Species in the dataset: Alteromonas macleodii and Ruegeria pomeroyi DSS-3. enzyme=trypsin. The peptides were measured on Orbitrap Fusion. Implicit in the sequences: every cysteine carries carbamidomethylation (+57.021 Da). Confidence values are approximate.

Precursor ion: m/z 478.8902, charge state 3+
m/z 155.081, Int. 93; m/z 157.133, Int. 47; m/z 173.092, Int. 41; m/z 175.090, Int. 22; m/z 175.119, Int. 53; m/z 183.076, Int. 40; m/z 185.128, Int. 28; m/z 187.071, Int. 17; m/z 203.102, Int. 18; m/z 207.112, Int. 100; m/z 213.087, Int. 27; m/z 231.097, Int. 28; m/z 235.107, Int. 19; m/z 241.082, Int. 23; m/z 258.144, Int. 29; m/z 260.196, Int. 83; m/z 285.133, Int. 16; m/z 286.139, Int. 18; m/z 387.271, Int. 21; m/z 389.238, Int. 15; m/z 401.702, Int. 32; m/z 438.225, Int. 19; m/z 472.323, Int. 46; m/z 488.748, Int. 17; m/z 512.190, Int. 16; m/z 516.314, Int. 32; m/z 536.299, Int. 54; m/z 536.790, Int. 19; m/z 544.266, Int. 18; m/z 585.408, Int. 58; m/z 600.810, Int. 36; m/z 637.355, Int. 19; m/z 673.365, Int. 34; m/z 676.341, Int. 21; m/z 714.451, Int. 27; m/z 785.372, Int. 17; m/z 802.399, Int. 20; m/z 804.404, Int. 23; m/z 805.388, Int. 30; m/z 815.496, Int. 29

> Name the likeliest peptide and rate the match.
EAEETAMHFLEK (0.99)

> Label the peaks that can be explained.
y(3) at 389.238, y(5) at 673.365, y(6) at 804.404, y(7)^2+ at 438.225, y(8)^2+ at 488.748, y(2)-H2O at 258.144, y(9)-H2O^2+ at 544.266, b(2)-H2O at 183.076, a(2) at 173.092

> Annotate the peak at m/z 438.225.
mz=438.225; ion=y(7)^2+; description=the last 7 residues (AMHFLEK), charge 2+

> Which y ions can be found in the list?
y3, y5, y6, y7 and y8.

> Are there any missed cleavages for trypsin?
Zero.

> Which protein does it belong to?
Glutamate/glutamine/aspartate/asparagine ABC transporter, ATP-binding protein (SPO0522, Q5LW21, Ruegeria pomeroyi), residues 133 to 144.